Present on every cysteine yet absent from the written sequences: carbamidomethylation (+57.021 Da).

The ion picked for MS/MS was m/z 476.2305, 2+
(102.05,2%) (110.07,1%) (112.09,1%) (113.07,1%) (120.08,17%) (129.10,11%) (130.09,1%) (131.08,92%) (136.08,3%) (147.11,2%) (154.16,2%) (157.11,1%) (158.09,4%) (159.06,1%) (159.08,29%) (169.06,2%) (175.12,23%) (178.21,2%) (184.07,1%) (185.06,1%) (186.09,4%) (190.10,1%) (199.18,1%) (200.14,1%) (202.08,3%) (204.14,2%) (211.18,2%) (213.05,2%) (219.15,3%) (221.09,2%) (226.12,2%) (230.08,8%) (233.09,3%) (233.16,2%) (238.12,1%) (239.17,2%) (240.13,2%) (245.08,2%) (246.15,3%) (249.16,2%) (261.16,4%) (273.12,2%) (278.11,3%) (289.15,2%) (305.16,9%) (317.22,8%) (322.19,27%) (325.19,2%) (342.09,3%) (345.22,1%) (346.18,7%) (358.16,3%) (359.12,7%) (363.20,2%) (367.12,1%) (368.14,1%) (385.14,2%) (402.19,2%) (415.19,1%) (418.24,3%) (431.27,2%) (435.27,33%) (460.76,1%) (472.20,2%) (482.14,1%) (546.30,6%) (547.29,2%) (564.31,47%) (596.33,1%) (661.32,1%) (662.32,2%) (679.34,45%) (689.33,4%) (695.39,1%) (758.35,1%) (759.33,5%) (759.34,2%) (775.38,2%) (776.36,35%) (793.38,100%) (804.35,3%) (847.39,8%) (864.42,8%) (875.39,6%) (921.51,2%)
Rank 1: SANDELFR
How sure: high, 99%
Modifications: none; Formula: C40H62N12O15; Theoretical neutral mass: 950.4458 Da; Intensity explained: 80%; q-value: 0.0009; Measured neutral mass: 950.446 Da; Residues whose order the peaks leave open: none
Marked peaks: 793.38: y6, 131.08: a2, 564.31: y4, 679.34: y5, 776.36: y6-NH3, 435.27: y3, 159.08: b2, 322.19: y2, 175.12: y1, 120.08: Imm-F, 305.16: y2-NH3, 847.39: y7-NH3, 230.08: internal-ND, 864.42: y7, 359.12: internal-NDE, 546.30: y4-H2O, 759.33: b7-H2O, 186.09: internal-AN, 158.09: y1-NH3, 418.24: y3-NH3, 358.16: internal-DEL, 202.08: internal-ND-CO, 245.08: internal-DE, 775.38: y6-H2O, 102.05: Imm-E, 273.12: b3, 472.20: internal-NDEL, 112.09: Imm-R-NH3, 157.11: y1-H2O

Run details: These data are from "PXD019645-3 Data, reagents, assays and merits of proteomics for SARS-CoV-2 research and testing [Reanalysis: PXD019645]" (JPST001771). Cell lysates digested, peptides fractionated into many fractions (possibly stable isotope labelled), analysed by LC-MS/MS on an Orbitrap Fusion Lumos; reanalysed with MaxQuant. Experimental condition: material: cells. Enzyme used for proteolysis: trypsin. Data acquired on Orbitrap Fusion Lumos.